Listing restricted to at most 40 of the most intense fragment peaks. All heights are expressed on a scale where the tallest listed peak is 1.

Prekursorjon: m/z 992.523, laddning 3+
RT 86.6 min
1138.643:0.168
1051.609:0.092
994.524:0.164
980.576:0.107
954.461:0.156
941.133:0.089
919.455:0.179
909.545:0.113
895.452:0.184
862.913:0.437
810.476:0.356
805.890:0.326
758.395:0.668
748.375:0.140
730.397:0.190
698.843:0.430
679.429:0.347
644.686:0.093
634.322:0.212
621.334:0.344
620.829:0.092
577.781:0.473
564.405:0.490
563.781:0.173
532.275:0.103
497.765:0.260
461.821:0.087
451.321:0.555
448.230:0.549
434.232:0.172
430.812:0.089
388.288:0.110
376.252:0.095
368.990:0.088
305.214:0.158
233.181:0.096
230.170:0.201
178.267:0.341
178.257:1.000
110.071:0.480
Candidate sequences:
* [TMTpro]-AGGMHHVC[Carbamidomethyl]IEVDNISAAVMDLK[TMTpro] (99%)
Elemental formula: C115[13C]14H213N31[15N]4O38S3
Calculated monoisotopic mass: 2974.5324 Da
Share of listed intensity explained: 74%
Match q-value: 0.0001
Source protein: Methylmalonyl-CoA epimerase, mitochondrial (Mcee, Q9D1I5)
Protein positions: 119-140
Neutral mass: 2974.547 Da
Peak labels:
* 110.07 = Imm-H
* 305.21 = cleaved tag
* 376.25 = b1
* 448.23 = b6^2+
* 451.32 = y1
* 497.77 = b7^2+
* 564.41 = y2
* 577.78 = b8^2+
* 621.33 = b4
* 634.32 = b9^2+
* 679.43 = y3
* 698.84 = b10^2+
* 730.40 = a5
* 748.38 = b11^2+
* 758.40 = b5
* 805.89 = b12^2+
* 810.48 = y4
* 862.91 = b13^2+
* 895.45 = b6
* 909.55 = y5
* 919.46 = b14^2+
* 954.46 = b15-NH3^2+
* 980.58 = y6
* 994.52 = b7
* 1051.61 = y7
* 1138.64 = y8

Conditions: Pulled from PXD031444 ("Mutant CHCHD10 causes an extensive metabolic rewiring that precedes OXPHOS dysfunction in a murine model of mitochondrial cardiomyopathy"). Sample source (organism): Mus musculus. Sample conditions: material: heart. Protein cleavage by trypsin. Setup: Orbitrap Fusion Lumos, HCD.